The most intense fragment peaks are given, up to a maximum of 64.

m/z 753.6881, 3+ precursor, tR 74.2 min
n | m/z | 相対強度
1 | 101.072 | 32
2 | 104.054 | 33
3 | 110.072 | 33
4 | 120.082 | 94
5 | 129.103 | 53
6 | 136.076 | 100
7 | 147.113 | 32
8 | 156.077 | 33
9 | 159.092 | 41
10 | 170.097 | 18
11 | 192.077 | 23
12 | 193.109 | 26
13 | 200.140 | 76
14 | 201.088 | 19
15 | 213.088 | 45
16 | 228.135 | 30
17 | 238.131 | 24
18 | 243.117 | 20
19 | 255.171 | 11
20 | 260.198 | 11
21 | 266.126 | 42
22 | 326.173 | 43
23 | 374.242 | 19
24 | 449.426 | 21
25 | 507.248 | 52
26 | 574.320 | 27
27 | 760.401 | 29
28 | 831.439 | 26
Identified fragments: 147.11 y1+ | 260.20 y2+ | 374.24 y3+ | 574.32 y5+ | 760.40 y6+ | 831.44 y7+ | 228.14 b2+ | 129.10 y1-H2O+ | 200.14 a2+ | 201.09 int. AE | 101.07 Imm-Q | 104.05 Imm-M | 120.08 Imm-F | 136.08 Imm-Y | 159.09 Imm-W
Candidates: {"NLTDFAEQYSMQAWAENLK": "highly likely"}
Chemical formula: C100H147N25O33S | Mass error: +4.9 ppm | Share of listed intensity explained: 62% | Backbone bonds with an ion: 7 of 18 | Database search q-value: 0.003 | Organism: Equus caballus | Residues the ladder does not order: N1-L2, T3-Q12, A15-E16

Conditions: The sample comes from Equus caballus. Experimental condition: material: synovial fluid; extract: ProteoMiner depleted. Protease for the digest: trypsin. The peptides were measured on Q Exactive.